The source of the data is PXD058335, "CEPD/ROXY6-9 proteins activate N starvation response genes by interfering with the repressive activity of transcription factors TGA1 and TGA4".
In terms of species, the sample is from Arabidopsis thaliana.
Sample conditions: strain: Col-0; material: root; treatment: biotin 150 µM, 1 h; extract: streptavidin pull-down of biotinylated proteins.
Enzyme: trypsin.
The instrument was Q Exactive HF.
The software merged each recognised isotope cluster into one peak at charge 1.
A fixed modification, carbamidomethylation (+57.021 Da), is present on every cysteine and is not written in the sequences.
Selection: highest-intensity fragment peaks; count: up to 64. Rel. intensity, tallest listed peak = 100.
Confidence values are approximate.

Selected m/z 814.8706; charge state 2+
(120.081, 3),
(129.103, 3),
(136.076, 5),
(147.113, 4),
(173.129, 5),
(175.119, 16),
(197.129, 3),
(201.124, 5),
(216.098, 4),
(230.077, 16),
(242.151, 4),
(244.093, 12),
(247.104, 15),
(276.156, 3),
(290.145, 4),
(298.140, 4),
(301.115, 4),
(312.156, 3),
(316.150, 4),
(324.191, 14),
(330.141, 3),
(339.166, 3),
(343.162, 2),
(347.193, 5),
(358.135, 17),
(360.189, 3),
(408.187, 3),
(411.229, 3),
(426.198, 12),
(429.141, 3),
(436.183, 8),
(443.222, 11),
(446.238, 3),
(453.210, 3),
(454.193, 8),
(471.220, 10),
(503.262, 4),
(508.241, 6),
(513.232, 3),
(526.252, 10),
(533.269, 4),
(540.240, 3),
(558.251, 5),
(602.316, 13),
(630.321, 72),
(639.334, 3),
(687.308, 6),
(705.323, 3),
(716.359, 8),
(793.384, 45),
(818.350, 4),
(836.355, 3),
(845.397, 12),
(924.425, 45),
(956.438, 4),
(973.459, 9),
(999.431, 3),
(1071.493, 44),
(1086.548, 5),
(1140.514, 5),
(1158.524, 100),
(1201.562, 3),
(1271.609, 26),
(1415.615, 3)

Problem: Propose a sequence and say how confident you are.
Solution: GGDQLSFMYPSGVDR [99%]

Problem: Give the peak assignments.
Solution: 120.081 is imm F; 136.076 is imm Y; 173.129 is internal LS-CO; 175.119 is y1; 201.124 is internal LS; 216.098 is internal DQ-CO; 230.077 is b3; 242.151 is internal QL; 244.093 is internal DQ; 290.145 is y2; 301.115 is internal GDQ; 330.141 is a4; 358.135 is b4; 443.222 is a5; 446.238 is y4; 453.210 is b5-H2O; 454.193 is b5-NH3; 471.220 is b5; 533.269 is y5; 540.240 is b6-H2O; 558.251 is b6; 630.321 is y6; 687.308 is b7-H2O; 705.323 is b7; 793.384 is y7; 818.350 is b8-H2O; 836.355 is b8; 924.425 is y8; 999.431 is b9; 1071.493 is y9; 1140.514 is y10-H2O; 1158.524 is y10; 1271.609 is y11